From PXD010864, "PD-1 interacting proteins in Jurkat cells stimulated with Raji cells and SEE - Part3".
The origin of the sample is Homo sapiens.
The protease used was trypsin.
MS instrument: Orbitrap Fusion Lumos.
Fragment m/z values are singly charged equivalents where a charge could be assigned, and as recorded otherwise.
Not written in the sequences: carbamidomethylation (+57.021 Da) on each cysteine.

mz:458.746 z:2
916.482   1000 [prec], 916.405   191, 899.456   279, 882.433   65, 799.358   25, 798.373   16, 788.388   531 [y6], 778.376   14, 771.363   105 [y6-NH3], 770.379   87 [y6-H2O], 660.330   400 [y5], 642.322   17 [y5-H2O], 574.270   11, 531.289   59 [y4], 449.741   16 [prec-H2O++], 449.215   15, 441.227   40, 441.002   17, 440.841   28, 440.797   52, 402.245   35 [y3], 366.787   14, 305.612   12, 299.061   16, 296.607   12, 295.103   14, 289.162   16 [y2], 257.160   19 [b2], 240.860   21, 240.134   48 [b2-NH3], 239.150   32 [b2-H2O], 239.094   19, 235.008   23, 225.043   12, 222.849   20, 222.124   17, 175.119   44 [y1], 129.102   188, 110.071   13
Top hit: KQEELNR
How sure: 99%
Modifications: none
Formula: C37H65N13O14
Calculated monoisotopic mass: 915.4774 Da
Intensity explained: 68%
Backbone bonds with an ion: 6 of 6
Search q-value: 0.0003
Taxon: Homo sapiens
Order taken from the database: none